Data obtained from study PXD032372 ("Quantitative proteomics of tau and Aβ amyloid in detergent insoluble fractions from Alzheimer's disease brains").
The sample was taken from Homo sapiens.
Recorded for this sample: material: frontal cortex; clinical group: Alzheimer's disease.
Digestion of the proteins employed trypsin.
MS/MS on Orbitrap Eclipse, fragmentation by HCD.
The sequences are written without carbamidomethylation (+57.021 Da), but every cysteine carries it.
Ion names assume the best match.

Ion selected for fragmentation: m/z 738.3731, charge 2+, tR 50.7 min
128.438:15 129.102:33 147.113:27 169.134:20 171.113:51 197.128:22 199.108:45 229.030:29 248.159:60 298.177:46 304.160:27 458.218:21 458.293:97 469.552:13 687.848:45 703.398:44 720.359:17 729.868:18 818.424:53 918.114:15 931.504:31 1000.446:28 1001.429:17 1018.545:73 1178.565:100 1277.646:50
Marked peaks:
1178.565	y11+
458.293	y4+
1018.545	y10+
248.159	y2+
818.424	y8+
171.113	a2+
1277.646	y12+
298.177	b3+
687.848	y13++
199.108	b2+
703.398	y7+
129.102	y1-H2O+
931.504	y9+
1000.446	b10-H2O+
147.113	y1+
197.128	int PV
169.134	int PV-CO
729.868	precursor-NH3++
Rank 1: TPVCSIDGSTPITK (prob. 0.99)
Mods: only the fixed ones | Monoisotopic mass: 1474.7337 Da | Intensity explained: 84% | Cleavages seen: 10 of 13 | Protein: Reticulon-3 (RTN3, O95197) | Protein positions: 387-400 | Protein's organism: Homo sapiens | Neutral mass: 1474.732 Da | Order not shown by the fragments: G8-T10, P11-I12